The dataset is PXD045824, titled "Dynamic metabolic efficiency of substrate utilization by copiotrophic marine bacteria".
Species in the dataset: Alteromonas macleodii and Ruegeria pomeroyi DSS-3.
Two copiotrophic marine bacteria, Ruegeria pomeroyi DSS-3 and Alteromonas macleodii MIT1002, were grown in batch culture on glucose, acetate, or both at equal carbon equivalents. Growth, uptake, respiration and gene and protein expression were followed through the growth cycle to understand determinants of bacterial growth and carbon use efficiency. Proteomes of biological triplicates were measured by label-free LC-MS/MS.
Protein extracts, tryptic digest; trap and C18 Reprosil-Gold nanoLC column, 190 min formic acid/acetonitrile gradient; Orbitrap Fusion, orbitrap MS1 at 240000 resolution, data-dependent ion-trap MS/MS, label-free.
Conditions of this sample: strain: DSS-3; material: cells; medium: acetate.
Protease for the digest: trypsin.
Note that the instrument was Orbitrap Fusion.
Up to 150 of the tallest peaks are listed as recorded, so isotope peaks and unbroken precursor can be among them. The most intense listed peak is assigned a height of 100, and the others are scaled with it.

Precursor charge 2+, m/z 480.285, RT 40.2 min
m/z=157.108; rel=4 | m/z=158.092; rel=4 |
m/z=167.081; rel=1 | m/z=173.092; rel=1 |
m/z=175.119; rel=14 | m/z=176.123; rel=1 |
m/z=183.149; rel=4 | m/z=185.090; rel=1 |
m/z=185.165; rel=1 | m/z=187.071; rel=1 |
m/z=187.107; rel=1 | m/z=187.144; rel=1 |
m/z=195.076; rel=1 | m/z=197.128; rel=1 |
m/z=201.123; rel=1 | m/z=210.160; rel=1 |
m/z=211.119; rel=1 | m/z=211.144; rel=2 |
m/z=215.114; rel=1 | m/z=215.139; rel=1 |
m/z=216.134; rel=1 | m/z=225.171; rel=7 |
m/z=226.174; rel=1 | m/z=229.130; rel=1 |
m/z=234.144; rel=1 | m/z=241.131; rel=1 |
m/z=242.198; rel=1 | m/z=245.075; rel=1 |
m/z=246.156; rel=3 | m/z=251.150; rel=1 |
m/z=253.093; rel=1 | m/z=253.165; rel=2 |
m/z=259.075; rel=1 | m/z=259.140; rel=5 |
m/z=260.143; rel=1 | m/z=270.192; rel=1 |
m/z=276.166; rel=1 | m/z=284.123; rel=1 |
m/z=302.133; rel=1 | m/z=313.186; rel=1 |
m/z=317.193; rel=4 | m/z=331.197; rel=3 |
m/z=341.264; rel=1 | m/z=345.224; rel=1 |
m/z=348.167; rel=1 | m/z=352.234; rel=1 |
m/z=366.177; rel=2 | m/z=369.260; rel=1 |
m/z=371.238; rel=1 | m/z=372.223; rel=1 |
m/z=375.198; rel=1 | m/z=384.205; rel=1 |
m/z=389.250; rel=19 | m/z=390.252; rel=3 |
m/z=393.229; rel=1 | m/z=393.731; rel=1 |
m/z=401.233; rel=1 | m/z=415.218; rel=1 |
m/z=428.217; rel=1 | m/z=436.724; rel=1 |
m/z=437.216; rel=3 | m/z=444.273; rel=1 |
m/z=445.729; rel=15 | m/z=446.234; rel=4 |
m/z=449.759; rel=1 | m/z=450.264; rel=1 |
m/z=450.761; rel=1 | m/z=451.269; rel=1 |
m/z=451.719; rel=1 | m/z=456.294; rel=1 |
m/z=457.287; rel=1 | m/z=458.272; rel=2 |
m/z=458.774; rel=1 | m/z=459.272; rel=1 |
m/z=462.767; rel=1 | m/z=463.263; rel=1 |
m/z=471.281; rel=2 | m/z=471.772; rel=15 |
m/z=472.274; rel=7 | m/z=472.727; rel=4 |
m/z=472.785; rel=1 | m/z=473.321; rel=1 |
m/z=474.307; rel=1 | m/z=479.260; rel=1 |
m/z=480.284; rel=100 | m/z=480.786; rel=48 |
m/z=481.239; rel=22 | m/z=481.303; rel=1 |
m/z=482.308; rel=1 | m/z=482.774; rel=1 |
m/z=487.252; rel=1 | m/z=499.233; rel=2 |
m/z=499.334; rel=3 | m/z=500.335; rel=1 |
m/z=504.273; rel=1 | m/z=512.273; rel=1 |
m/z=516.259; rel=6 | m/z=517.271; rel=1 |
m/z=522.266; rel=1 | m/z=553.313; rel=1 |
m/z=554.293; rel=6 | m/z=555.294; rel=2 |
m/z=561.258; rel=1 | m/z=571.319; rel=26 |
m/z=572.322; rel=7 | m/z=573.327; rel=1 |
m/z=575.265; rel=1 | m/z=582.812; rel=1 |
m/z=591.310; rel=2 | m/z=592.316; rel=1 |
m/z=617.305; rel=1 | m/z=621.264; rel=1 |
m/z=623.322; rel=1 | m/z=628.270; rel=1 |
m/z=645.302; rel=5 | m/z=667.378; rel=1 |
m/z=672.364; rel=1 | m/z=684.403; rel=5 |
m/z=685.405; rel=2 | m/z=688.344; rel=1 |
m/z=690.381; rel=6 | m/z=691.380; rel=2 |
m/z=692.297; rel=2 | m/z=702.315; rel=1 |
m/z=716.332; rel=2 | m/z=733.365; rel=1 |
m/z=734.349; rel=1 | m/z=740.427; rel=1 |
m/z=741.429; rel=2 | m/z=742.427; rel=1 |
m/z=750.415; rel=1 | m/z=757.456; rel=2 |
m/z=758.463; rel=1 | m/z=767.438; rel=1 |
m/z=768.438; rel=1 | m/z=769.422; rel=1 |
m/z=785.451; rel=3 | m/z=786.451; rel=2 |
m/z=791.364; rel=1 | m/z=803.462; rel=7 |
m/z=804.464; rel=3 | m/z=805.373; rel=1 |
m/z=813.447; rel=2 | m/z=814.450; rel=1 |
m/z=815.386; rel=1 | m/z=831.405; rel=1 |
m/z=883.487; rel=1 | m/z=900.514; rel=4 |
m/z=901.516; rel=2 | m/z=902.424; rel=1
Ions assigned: y1 at 175.12, y2 at 276.17, y3 at 389.25, y4 at 504.27, y5 at 591.31, y6 at 690.38, y7 at 803.46, b2 at 270.19, b3 at 369.26, b4 at 456.29, b5 at 571.32, b6 at 684.40, b7 at 785.45, b7^2 at 393.23, y1-18 at 157.11, y1-17 at 158.09, y2-17 at 259.14, y3-18 at 371.24, y3-17 at 372.22, y4-17 at 487.25, y6-18 at 672.36, b2-17 at 253.17, b3-17 at 352.23, b5-18 at 553.31, b5-17 at 554.29, b6-17 at 667.38, b7-18 at 767.44, a2 at 242.20, a3 at 341.26, a7 at 757.46, precursor-18^2 at 471.28, precursor-17^2 at 471.77, precursor^2 at 480.28, int(VS) at 187.11, int(IT-28) at 187.14, int(IT-18) at 197.13, int(IT) at 215.14, int(VSD-18) at 284.12, int(VSD) at 302.13, int(IVSD) at 415.22, y1 M+1 at 176.12, y2-17 M+1 at 260.14, y3 M+1 at 390.25, b7^2 M+1 at 393.73, precursor-17^2 M+1 at 472.27, precursor^2 M+1 at 480.79, b5-17 M+1 at 555.29, b5 M+1 at 572.32, b5 M+2 at 573.33, y5 M+1 at 592.32, b6 M+1 at 685.41, y6 M+1 at 691.38, a7 M+1 at 758.46, b7-18 M+1 at 768.44, b7 M+1 at 786.45, y7 M+1 at 804.46
Best candidate: RIVSDITR (99%)
Mods: none
Explained intensity: 68%
Bonds covered: 7 of 7
Observed mass: 958.555 Da
Stretches of unproven order: none
Probably co-isolated: RLMDEARA [z=2] - y2 at 246.16, y3 at 317.19, b3 at 401.23, y4 at 446.23, b4 at 516.26, y5 at 561.26, b5 at 645.30, y6 at 692.30